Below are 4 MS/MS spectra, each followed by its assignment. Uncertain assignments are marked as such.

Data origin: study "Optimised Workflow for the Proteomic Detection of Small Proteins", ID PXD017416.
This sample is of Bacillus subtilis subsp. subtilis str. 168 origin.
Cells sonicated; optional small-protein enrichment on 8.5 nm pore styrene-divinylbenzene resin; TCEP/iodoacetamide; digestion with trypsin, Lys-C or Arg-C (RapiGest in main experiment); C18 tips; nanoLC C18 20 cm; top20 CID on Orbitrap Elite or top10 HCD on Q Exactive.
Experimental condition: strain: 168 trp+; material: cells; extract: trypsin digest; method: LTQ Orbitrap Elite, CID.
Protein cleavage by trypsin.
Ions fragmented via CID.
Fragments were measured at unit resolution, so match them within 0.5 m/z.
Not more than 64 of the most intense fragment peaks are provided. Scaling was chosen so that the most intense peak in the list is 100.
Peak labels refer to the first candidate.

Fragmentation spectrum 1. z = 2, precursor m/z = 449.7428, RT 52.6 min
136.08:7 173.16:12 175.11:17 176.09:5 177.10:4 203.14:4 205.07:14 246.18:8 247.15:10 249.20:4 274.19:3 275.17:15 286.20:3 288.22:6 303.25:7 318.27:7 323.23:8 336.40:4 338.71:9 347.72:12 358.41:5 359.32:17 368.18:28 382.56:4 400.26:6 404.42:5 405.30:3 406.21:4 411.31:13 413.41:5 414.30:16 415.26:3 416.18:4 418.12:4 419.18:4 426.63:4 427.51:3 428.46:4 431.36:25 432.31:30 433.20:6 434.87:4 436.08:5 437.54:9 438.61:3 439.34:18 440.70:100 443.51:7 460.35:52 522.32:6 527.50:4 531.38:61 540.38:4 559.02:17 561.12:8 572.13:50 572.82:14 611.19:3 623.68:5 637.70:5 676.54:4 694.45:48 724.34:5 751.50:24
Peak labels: y1 +R = 175.11 | y2 +L = 288.22 | y3 +A = 359.32 | y4 +T = 460.35 | y5 +A = 531.38 | y6 +Y = 694.45 | y6²⁺ = 347.72 | y7 +G = 751.50 | b2 +FG = 205.07 | b3 +Y = 368.18 | b4 +A = 439.34 | b5 +T = 540.38 | b7 +AL = 724.34 | y6-H2O²⁺ = 338.71 | b5-H2O = 522.32 | a4 = 411.31 | p-H2O²⁺ = 440.70 | Imm-Y = 136.08
Leading candidate: FGYATALR - 99%

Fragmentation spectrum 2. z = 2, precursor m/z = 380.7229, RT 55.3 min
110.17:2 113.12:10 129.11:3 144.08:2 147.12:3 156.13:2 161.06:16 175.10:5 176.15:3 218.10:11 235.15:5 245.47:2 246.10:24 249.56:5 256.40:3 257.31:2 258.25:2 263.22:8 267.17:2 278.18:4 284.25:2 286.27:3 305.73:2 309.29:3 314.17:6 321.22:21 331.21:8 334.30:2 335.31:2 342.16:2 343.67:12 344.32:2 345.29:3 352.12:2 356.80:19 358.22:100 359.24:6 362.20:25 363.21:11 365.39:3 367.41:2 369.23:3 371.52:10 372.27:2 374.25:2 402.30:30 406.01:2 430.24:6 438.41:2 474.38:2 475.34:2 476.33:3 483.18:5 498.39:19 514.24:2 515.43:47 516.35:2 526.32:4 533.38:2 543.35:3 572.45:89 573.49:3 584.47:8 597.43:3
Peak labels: y1 +K = 147.12 | y4 +ALA = 402.30 | y5 +I = 515.43 | y6 +G = 572.45 | b2 +(+57.02)-MG = 246.10 | b3 +I = 359.24 | b4 +A = 430.24 | b5 +L = 543.35 | y1-H2O = 129.11 | y5-NH3 = 498.39 | a1 = 161.06 | a2 or y2 = 218.10 | y3 or a3 = 331.21 | y5+i = 516.35 | y6+i = 573.49
Leading candidate: (+57.02)-MGIALAK - 80%; else M(+57.02)GIALAK - 10%

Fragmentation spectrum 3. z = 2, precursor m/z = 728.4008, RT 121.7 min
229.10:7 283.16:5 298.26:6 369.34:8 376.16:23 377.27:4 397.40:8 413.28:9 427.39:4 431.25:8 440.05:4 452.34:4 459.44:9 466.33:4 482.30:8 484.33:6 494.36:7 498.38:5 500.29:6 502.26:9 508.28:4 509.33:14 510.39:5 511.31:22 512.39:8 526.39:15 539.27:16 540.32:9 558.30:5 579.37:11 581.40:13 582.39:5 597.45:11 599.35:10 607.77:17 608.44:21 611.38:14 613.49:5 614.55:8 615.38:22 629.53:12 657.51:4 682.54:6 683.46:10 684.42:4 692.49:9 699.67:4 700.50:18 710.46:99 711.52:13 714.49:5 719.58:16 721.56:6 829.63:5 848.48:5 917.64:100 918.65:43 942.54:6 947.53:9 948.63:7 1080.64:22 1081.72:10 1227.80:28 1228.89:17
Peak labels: y4 = 452.34 | y5 +G = 509.33 | y6 +V = 608.44 | y7 +L = 721.56 | y9 +PV = 917.64 | y9²⁺ = 459.44 | y10 +Y = 1080.64 | y11 +F = 1227.80 | y11²⁺ = 614.55 | b2 +VE = 229.10 | b3 +F = 376.16 | b4 +Y = 539.27 | b7 +PVL = 848.48 | b8 +V = 947.53 | a4 = 511.31 | p-H2O²⁺ = 719.58 | b3+i = 377.27 | y5+i = 510.39 | y9+i = 918.65 | y10+i = 1081.72 | y11+i = 1228.89
Leading candidate: VEFYPVLVGSAFK - 99%

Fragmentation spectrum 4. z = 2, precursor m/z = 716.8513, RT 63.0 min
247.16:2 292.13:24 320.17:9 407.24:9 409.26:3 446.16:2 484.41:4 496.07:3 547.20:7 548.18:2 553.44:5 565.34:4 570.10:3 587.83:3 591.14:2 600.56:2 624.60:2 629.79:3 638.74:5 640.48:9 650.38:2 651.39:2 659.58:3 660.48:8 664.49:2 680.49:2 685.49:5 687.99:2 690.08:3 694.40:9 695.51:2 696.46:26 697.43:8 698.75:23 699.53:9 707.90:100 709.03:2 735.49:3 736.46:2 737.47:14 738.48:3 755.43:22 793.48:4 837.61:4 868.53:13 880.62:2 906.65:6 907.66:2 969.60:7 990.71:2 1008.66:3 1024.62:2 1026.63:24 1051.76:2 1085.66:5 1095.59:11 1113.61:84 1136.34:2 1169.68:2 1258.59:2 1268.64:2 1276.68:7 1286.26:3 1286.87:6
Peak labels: y3 +YVK = 409.26 | y5 +GS = 553.44 | y6 +S = 640.48 | y7 +D = 755.43 | y8 +L = 868.53 | y9 +T = 969.60 | y10 +G = 1026.63 | y11 +S = 1113.61 | y12 +Y = 1276.68 | b2 +(+57.02)-VY = 320.17 | b3 +S = 407.24 | b5 +GT = 565.34 | b7 +LD = 793.48 | b8 +S = 880.62 | b10 +GS = 1024.62 | y7-H2O = 737.47 | y10-H2O = 1008.66 | y11-H2O = 1095.59 | b4-H2O = 446.16 | b5-H2O = 547.20 | b6-H2O = 660.48 | b11-H2O = 1169.68 | b12-H2O = 1268.64 | a2 = 292.13 | p-H2O²⁺ = 707.90 | b5-H2O+i = 548.18
Leading candidate: (+57.02)-VYSGTLDSGSYVK - 80%